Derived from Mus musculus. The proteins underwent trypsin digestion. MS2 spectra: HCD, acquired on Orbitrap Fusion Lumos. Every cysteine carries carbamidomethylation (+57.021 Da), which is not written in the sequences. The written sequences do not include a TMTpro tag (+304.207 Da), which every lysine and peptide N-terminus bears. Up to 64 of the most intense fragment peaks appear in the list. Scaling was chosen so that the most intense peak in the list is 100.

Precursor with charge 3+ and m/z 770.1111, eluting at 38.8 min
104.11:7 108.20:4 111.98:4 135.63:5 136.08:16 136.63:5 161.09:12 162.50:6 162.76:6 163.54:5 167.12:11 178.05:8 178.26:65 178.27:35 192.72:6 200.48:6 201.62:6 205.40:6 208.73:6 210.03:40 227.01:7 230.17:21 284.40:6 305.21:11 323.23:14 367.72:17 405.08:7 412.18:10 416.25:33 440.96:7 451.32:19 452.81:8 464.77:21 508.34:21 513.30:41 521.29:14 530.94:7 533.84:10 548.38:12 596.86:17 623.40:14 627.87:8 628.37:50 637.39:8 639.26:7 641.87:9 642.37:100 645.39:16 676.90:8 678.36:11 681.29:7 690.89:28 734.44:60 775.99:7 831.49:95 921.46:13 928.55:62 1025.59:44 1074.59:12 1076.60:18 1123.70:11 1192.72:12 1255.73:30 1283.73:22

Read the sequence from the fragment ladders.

Converting the precursor at m/z 770.1111 (3+) to neutral mass gives 2307.311 Da.

The y-ion series, read from the C-terminus, with a start of 19.018 (water plus a proton):
y1 451.32: +432.30 = K(+304.21)
y2 508.34: +57.02 = G
y3 637.39: +129.05 = E
y4 734.44: +97.05 = P
y5 831.49: +97.05 = P
y6 928.55: +97.06 = P
y7 1025.59: +97.04 = P
Last y ion to whole peptide (MH+): 1282.73 = a stretch that the mass alone does not identify

Stepping through the b ions from the N-terminus, beginning from a proton (1.007):
b2 521.29: +520.28 = a mass that would fit D + T, or E + S, after taking off the terminal +304.21
b ion 1123.70: +602.41 = a stretch that the mass alone does not identify
b ion 1283.73: +160.03 = C(+57.02)

Sequence with mass gaps: [520.28 Da][602.41 Da]CPPPPEGK.

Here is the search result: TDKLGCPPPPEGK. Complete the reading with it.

- (tmtpro)-TD: calculated 520.282, observed 520.28
- K(tmtpro)LG: calculated 602.408, observed 602.41
Its calculated mass is 2307.308 Da, and the precursor gives 2307.311.

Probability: 0.99
Ions assigned: 451.32 is y1 +K, 508.34 is y2 +G, 637.39 is y3 +E, 734.44 is y4 +P, 367.72 is y4++, 831.49 is y5 +P, 416.25 is y5++, 928.55 is y6 +P, 464.77 is y6++, 1025.59 is y7 +P, 513.30 is y7++, 521.29 is b2 +TD, 533.84 is b4++ +KL, 1123.70 is b5 +G, 1283.73 is b6 +C, 642.37 is b6++, 690.89 is b7++ +P, 1255.73 is a6, 305.21 is intact tag